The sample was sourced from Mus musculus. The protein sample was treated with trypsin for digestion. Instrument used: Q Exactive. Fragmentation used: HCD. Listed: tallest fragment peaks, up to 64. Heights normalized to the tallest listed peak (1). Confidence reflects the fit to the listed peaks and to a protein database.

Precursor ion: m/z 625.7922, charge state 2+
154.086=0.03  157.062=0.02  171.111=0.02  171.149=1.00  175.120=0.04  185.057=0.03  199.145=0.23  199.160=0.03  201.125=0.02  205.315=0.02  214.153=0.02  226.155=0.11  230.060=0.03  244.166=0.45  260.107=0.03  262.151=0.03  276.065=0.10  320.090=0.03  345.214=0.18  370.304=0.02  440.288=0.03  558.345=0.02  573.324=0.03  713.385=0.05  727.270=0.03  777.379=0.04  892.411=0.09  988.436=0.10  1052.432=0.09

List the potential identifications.
* VVC[Carbamidomethyl]DGM[Oxidation]DLTPK | near certain

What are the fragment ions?
171.149 (a2); 199.145 (b2); 226.155 (y2-H2O); 244.166 (y2); 260.107 (int VC[Carbamidomethyl]); 276.065 (int C[Carbamidomethyl]D); 320.090 (int DGM[Oxidation]); 345.214 (y3); 440.288 (y4-H2O); 573.324 (y5); 713.385 (y7-CH4SO); 777.379 (y7); 892.411 (y8); 988.436 (y9-CH4SO); 1052.432 (y9)